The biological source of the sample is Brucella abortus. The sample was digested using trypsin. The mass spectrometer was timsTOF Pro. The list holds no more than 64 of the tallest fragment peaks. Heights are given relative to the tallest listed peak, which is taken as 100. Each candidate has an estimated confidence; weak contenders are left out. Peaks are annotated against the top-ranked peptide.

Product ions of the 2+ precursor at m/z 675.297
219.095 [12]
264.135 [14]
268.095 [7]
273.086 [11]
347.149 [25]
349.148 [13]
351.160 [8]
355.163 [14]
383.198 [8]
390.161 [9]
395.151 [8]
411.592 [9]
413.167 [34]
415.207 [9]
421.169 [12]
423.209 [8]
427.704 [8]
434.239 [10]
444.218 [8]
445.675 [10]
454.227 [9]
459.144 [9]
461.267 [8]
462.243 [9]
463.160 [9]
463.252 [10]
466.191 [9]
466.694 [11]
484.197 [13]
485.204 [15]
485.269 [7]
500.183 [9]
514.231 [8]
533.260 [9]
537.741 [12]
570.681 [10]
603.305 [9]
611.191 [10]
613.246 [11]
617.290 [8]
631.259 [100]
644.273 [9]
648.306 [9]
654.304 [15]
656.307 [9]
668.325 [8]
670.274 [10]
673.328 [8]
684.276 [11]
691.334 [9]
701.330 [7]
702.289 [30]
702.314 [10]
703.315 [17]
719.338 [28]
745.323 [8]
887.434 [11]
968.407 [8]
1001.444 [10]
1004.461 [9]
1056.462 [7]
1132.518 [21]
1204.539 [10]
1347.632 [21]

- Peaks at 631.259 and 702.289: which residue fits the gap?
  The gap equals 71.030 and corresponds to alanine (A), which has a residue mass of 71.037.

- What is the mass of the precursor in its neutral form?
  1348.579 Da = 2 × (m/z − 1.00728).

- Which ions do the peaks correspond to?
  219.095 (y2); 349.148 (b3); 355.163 (N[+0.9840]AAP internal); 413.167 (PADE internal); 434.239 (a4); 444.218 (b4-H2O); 462.243 (b4); 463.160 (y4); 613.246 (y6-H2O); 631.259 (y6); 648.306 (b6); 684.276 (y7-H2O); 701.330 (b7-H2O); 702.289 (y7); 702.314 (b7-NH3); 719.338 (b7); 887.434 (b9); 1001.444 (y10)

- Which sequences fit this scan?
  YGQLN[+0.9840]AAPADEAE
Assignment confidence: 0.95
Not ruled out: none

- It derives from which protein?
  Bacterioferritin (bfr, F8WJU0), residues 149 to 161.